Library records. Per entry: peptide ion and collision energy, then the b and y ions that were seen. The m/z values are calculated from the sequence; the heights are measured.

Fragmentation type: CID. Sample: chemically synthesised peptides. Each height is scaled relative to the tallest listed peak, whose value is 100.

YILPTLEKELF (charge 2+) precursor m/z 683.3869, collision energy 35
277.155/43 b2
279.170/5 y2
390.239/24 b3
488.771/15 y8^2
536.308/9 y4
544.305/14 b9^2
545.313/43 y9^2
588.339/3 b5
600.847/46 b10^2
601.855/2 y10^2
665.350/20 y5
701.423/7 b6
778.435/2 y6
830.466/5 b7
879.482/3 y7
958.561/4 b8
976.535/100 y8
1087.603/14 b9
1089.619/28 y9
1200.688/17 b10

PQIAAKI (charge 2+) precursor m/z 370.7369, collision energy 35
132.102/14 y1
226.119/78 b2
258.181/2 y5^2
260.197/10 y2
305.190/20 b6^2
322.211/3 y6^2
331.234/8 y3
339.203/30 b3
402.271/32 y4
410.240/11 b4
481.277/46 b5
515.355/100 y5
609.372/29 b6
643.414/13 y6

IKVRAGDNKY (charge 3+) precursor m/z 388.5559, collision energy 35
182.081/6 y1
242.186/4 b2
370.724/6 b7^2
412.206/2 y7^2
424.219/8 y3
427.746/1 b8^2
461.741/100 y8^2
491.793/24 b9^2
525.788/54 y9^2
740.441/1 b7

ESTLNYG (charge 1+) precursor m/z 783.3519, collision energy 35
318.130/5 b3
353.146/15 y3
431.214/8 b4
466.230/7 y4
545.257/38 b5
567.277/10 y5
654.309/2 y6
708.320/100 b6

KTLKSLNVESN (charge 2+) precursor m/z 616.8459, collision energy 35
220.093/12 y2
230.150/3 b2
336.226/3 b6^2
343.234/10 b3
393.248/3 b7^2
442.782/5 b8^2
448.204/3 y4
471.329/15 b4
502.275/30 y9^2
507.303/38 b9^2
550.819/100 b10^2
562.247/17 y5
671.445/18 b6
675.331/3 y6
762.363/18 y7
785.488/17 b7
884.556/63 b8
890.458/13 y8
1003.542/22 y9
1013.599/77 b9
1100.631/70 b10
1104.589/32 y10

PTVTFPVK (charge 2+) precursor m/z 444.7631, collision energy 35
147.113/6 y1
199.108/26 b2
246.181/1 y2
298.176/5 b3
343.234/14 y3
399.224/4 b4
490.302/13 y4
546.292/8 b5
591.350/47 y5
643.345/1 b6
690.419/100 y6
742.413/7 b7
791.466/46 y7

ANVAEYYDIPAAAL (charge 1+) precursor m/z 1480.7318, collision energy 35
555.350/2 y6
811.362/3 b7
833.440/2 y8
926.389/9 b8
996.504/2 y9
1039.473/100 b9
1136.526/2 b10
1207.563/6 b11
1278.600/39 b12
1349.637/53 b13

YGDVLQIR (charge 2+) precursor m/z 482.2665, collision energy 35
175.119/9 y1
221.092/14 b2
288.203/31 y2
336.119/29 b3
416.262/55 y3
435.187/36 b4
529.346/100 y4
548.271/31 b5
628.414/28 y5
676.330/18 b6
743.441/41 y6
789.414/10 b7
800.462/21 y7

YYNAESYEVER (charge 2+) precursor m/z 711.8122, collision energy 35
304.162/10 y2
327.134/21 b2
403.230/14 y3
441.177/19 b3
512.214/22 b4
532.273/21 y4
548.749/6 y9^2
630.281/4 y10^2
641.257/29 b5
695.336/33 y5
728.289/5 b6
782.368/82 y6
891.352/5 b7
911.411/71 y7
982.448/43 y8
1020.395/7 b8
1096.491/100 y9
1119.463/9 b9
1248.505/5 b10
1259.554/2 y10

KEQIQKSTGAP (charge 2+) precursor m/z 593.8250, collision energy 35
187.108/2 y2
258.145/9 b2
345.177/2 y4
386.203/10 b3
432.209/2 y5
465.256/2 y9^2
472.264/5 b8^2
499.287/31 b4
500.775/10 b9^2
529.777/4 y10^2
536.293/100 b10^2
560.304/11 y6
627.346/34 b5
688.362/9 y7
755.441/15 b6
801.446/8 y8
842.473/4 b7
929.505/6 y9
943.521/11 b8
1000.542/5 b9
1058.548/13 y10
1071.579/26 b10

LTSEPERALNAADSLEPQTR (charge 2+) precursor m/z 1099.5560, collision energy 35
501.278/30 y4
684.841/2 b13^2
728.357/1 b14^2
743.405/2 y6
771.405/8 y14^2
813.410/8 b7
830.437/100 y7
849.421/2 b16^2
884.447/38 b8
945.464/4 y8
948.974/2 y17^2
992.490/4 y18^2
997.531/2 b9
1016.501/5 y9
1043.014/5 y19^2
1087.538/5 y10
1111.574/3 b10
1182.611/2 b11
1201.581/6 y11
1253.648/4 b12
1314.665/4 y12
1368.675/86 b13
1385.702/6 y13
1541.803/1 y14
1568.792/4 b15
1670.846/2 y15
1697.834/30 b16

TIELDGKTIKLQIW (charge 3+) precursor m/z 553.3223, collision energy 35
205.097/16 y1
215.139/9 b2
318.181/3 y2
344.182/2 b3
446.240/1 y3
451.279/6 y7^2
457.266/2 b4
486.274/3 b9^2
515.326/1 y8^2
543.837/11 y9^2
572.293/4 b5
601.351/3 y10^2
657.893/11 y11^2
670.893/6 b12^2
687.419/3 y5
722.414/84 y12^2
727.435/100 b13^2
757.409/2 b7
778.956/4 y13^2
800.503/1 y6
858.457/1 b8
901.551/5 y7
971.541/5 b9

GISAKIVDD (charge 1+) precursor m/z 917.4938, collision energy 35
329.182/6 b4
457.277/12 b5
461.224/2 y4
570.361/69 b6
589.319/8 y5
660.356/10 y6
669.429/80 b7
747.388/14 y7
784.456/100 b8
860.472/5 y8

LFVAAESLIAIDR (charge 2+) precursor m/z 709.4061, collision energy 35
261.160/15 b2
290.146/24 y2
360.228/12 b3
403.230/46 y3
431.265/9 b4
458.759/1 y8^2
474.267/100 y4
502.302/14 b5
579.330/13 y11^2
587.351/64 y5
631.345/21 b6
652.864/2 y12^2
700.435/13 y6
718.377/6 b7
787.467/43 y7
831.461/31 b8
916.510/49 y8
944.545/53 b9
987.547/42 y9
1015.582/33 b10
1058.584/43 y10
1128.666/28 b11
1157.652/26 y11
1243.693/3 b12